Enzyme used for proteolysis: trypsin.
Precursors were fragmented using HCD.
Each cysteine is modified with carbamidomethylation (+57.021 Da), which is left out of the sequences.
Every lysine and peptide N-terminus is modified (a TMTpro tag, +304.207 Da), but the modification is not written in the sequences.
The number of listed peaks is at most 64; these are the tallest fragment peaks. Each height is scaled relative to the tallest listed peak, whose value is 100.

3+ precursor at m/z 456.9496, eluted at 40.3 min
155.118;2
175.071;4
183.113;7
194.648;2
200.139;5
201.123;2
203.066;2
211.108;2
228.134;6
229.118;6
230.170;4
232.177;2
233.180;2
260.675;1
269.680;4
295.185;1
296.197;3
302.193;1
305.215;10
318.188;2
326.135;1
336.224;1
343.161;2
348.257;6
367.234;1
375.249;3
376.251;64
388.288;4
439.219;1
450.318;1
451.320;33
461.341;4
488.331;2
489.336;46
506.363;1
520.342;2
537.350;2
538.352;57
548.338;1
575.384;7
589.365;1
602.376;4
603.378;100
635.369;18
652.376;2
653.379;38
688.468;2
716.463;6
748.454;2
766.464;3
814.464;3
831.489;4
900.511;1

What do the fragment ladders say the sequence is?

The precursor, m/z 456.9496 with charge state 3+, has neutral mass 1367.827 Da.

From the C-terminus, the y series, with water plus one proton (19.018) as its origin:
y1 451.320: +432.302 = K(+304.21)
y2 538.352: +87.032 = S
y3 653.379: +115.027 = D
y4 766.464: +113.085 = L/I
Delta mass, final y ion to intact peptide (MH+): 602.37 = a gap that this step does not resolve

b ions: N-terminus first, starting mass one proton (1.007):
b1 376.251: +375.244 = A with the terminal +304.21
b2 489.336: +113.085 = L/I
b3 603.378: +114.042 = N
b4 716.463: +113.085 = L/I
b5 831.489: +115.026 = D
Last b ion to whole peptide (MH+, less water): 519.33 = a gap, perhaps K(+304.21) + S

The peptide AINLDSK is the match, with a theoretical mass of 1367.827 Da. Telling L from I takes more than these masses.

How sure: 99%
Assignments:
175.071 internal DS-CO
200.139 internal IN-CO
201.123 internal LD-CO
203.066 internal DS
228.134 internal IN
229.118 internal LD
260.675 y2-H2O^2
269.680 y2^2
305.215 cleaved tag
318.188 y3-H2O^2
343.161 internal NLD
348.257 a1
376.251 b1
451.320 y1
461.341 a2
489.336 b2
520.342 y2-H2O
538.352 y2
575.384 a3
603.378 b3
635.369 y3-H2O
653.379 y3
688.468 a4
716.463 b4
748.454 y4-H2O
766.464 y4
814.464 b5-NH3
831.489 b5
900.511 b6-H2O